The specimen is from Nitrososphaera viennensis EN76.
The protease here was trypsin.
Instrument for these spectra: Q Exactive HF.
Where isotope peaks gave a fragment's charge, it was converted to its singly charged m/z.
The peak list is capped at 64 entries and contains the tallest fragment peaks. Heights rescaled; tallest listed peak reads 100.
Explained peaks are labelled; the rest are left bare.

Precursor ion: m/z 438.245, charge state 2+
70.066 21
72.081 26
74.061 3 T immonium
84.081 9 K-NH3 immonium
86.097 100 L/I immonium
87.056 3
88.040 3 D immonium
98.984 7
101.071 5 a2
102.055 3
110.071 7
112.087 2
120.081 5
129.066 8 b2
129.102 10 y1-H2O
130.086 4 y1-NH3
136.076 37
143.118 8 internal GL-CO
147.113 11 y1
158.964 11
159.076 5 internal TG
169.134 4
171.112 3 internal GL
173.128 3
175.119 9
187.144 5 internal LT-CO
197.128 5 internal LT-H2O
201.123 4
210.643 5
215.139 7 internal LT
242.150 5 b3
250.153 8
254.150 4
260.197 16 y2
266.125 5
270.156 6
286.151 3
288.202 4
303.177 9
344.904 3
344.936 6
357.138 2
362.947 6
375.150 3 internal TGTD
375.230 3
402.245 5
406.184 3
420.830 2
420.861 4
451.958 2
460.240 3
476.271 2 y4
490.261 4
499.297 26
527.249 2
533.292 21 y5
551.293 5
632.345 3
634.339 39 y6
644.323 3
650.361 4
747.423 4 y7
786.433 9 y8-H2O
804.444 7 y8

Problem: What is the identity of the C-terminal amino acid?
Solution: The residue is lysine (K).

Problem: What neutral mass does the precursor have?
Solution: The neutral mass is 874.475 Da, from (m/z − 1.00728) × 2.

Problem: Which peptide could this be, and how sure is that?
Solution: AGLTGTDLK (confident)

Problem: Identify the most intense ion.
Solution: For m/z 86.097, the assignment is L/I immonium: the immonium ion of leucine or isoleucine.

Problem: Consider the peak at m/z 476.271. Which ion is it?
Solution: m/z 476.271, ion y4, the last 4 residues (TDLK), charge 1+.

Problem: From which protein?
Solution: A-type ATP synthase subunit B (atpB, A0A060HSU8), residues 397 to 405.